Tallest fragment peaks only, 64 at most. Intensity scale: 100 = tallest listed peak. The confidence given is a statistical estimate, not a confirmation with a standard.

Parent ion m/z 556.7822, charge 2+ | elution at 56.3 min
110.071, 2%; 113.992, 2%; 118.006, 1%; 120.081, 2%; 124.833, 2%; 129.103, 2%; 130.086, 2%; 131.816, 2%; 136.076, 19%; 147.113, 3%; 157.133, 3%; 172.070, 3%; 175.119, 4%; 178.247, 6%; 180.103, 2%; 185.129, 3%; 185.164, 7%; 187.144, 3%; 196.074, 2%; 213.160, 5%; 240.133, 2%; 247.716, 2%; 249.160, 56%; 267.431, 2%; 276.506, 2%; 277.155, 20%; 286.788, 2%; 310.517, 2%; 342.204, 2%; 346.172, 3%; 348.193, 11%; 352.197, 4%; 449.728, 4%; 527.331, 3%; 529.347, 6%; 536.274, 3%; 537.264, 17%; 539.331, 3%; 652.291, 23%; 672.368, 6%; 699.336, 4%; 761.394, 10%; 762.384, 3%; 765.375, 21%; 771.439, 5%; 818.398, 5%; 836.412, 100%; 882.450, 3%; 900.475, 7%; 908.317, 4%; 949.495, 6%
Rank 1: YIALDSSSTR
Confidence: 99%
Mass error: -1.0 ppm
Cleavages seen: 6 of 9
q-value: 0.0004
Protein's organism: Caenorhabditis elegans
Observed mass: 1111.550 Da
Labelled peaks: 836.412 (y(8)) | 249.160 (a(2)) | 652.291 (y(6)) | 765.375 (y(7)) | 277.155 (b(2)) | 136.076 (Imm-Y) | 537.264 (y(5)) | 348.193 (b(3)) | 949.495 (y(9)) | 818.398 (y(8)-H2O) | 175.119 (y(1)) | 185.129 (internal IA) | 157.133 (internal IA-CO) | 346.172 (y(3)-NH3)

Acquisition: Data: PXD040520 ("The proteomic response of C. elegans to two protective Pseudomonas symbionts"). The sample originates from Caenorhabditis elegans. Experimental condition: material: whole body; genotype: wild type; treatment: Escherichia coli OP50 (control); time: 12 h post L4 (young adult); medium: peptone-free medium plates. Digestion protease: trypsin. Tandem mass spectra were obtained on Orbitrap Fusion Lumos by means of HCD fragmentation.